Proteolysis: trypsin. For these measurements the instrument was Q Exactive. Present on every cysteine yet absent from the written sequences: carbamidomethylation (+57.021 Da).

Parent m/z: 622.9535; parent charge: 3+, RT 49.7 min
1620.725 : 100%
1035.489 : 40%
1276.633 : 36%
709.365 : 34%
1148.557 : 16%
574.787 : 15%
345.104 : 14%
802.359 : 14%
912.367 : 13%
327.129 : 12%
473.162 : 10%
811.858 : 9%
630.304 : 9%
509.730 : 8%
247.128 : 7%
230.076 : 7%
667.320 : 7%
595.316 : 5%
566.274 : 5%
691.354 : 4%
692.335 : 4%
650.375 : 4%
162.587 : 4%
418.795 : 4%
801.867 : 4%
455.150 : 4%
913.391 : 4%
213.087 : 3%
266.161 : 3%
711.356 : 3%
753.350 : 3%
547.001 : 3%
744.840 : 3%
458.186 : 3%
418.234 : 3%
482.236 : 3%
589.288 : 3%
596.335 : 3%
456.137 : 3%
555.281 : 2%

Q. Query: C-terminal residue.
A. Residue: aspartate (D).

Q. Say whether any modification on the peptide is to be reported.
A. No, none.

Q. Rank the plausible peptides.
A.
1) HKTDLNPDNLQGGDDLD (0.99)

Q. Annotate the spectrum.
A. 247.13 [y(2)+], 266.16 [b(2)+], 482.24 [b(4)+], 595.32 [b(5)+], 709.37 [b(6)+], 1035.49 [b(9)+], 1148.56 [b(10)+], 574.79 [b(10)++], 1276.63 [b(11)+], 667.32 [b(12)++], 753.35 [b(14)++], 1620.73 [b(15)+], 691.35 [b(6)-H2O+], 692.34 [b(6)-NH3+], 509.73 [b(9)-NH3++], 566.27 [b(10)-NH3++], 630.30 [b(11)-NH3++], 744.84 [b(14)-NH3++], 801.87 [b(15)-H2O++], 802.36 [b(15)-NH3++], 213.09 [int. PD], 230.08 [int. DN], 327.13 [int. NPD], 345.10 [int. GGDD]

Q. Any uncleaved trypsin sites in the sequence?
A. Total missed: 1 (after K2).